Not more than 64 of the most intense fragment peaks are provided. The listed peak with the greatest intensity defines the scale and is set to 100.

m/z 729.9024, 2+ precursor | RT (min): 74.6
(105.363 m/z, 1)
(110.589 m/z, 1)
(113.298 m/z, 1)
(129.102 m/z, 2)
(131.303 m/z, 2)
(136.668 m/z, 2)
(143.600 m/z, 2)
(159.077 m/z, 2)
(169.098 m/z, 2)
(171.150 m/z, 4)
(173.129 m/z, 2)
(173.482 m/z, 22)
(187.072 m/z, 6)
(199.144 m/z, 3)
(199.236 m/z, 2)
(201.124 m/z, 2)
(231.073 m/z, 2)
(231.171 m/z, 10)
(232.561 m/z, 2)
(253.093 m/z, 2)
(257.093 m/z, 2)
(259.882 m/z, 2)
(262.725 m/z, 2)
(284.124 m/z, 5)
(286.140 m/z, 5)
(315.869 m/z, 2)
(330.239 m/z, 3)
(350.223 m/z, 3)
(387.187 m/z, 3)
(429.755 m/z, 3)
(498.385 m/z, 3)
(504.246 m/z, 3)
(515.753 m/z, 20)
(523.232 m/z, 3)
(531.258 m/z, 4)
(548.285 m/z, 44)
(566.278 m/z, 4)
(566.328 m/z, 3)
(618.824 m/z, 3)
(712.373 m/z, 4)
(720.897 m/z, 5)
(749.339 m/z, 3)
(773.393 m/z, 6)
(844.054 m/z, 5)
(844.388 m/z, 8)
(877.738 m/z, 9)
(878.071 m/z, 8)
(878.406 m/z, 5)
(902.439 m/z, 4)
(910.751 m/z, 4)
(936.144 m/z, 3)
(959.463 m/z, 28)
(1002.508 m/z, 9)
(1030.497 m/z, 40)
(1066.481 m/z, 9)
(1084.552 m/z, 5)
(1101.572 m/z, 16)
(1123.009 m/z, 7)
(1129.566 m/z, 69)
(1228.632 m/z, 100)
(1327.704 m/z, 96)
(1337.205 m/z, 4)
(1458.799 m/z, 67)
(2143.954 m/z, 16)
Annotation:
231.171 y(2)+
330.239 y(3)+
548.285 b(4)+
773.393 b(6)+
902.439 b(7)+
959.463 b(8)+
1030.497 b(9)+
515.753 b(9)++
1129.566 b(10)+
1228.632 b(11)+
1327.704 b(12)+
531.258 b(4)-NH3+
1002.508 a(9)+
1101.572 a(10)+
720.897 precursor-H2O++
1458.799 precursor+
159.077 internal EG-CO
171.150 internal VV-CO
187.072 internal EG
199.144 internal VV
Sequence: RIYDPQEGAVVVL (prob. 0.99)
Calculated mass: 1457.7878 Da
Precursor error: +1.7 ppm
Intensity explained: 74%
Cleavages seen: 8 of 12
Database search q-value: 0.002
From protein: Testis-expressed protein 10 (TEX10, Q9NXF1)
Observed mass: 1457.790 Da
Stretches of unproven order: R1-D4, P5-Q6

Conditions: Sample: Homo sapiens. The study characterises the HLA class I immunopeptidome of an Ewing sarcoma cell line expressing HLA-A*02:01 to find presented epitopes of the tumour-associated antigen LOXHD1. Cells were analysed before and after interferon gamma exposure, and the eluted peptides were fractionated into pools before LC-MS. Sample details: run type: fraction series; strain: SK-N-MC expressing HLA-A*02:01; material: cells; health: Ewing sarcoma; treatment: untreated; extract: HLA class I peptides (bb7.2 immunoprecipitation); fraction: 4. Sample preparation did not include digestion with a protease. What were the spectra measured on? Orbitrap Fusion.